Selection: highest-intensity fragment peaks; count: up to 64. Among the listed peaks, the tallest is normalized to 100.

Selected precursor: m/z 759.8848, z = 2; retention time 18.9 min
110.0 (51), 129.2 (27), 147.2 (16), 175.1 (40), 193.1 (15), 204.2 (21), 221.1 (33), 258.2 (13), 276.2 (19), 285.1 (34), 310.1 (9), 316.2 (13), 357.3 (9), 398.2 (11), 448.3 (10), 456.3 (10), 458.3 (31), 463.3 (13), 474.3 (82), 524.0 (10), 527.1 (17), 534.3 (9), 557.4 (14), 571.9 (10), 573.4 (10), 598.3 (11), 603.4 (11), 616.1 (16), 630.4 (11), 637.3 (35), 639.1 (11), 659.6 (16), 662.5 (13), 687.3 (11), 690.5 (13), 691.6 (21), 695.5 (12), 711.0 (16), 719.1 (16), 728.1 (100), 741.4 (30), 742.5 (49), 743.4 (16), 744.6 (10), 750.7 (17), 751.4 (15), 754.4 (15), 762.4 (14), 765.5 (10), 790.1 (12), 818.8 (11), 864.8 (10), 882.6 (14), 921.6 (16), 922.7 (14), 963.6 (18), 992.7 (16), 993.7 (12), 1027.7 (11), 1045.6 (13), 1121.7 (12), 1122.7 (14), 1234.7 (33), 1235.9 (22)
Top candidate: HM[Oxidation]LEAGVKYPTEK (prob. 99%)
Mods: oxidation on M2 | Molecular formula: C67H107N17O21S | Calculated mass: 1517.7548 Da | Precursor mass error: +0.2 ppm | Intensity explained: 37% | Species: Toxoplasma gondii | Observed mass: 1517.755 Da
Annotation:
y1: 147.2
y2: 276.2
y4: 474.3
y5: 637.3
y6: 765.5
y8: 921.6
y9: 992.7
y10: 1121.7
y11: 1234.7
y12++: 691.6
b2: 285.1
b3: 398.2
b4: 527.1
b5: 598.3
b7: 754.4
b8: 882.6
b9: 1045.6
y1-H2O: 129.2
y2-H2O: 258.2
y4-H2O: 456.3
y9 13C: 993.7
y11 13C: 1235.9

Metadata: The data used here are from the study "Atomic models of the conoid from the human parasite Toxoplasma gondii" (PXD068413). The sample originates from Toxoplasma gondii. The digestion used trypsin. Instrument = Orbitrap Eclipse. Fragment masses are of low resolution, good to about 0.5 m/z.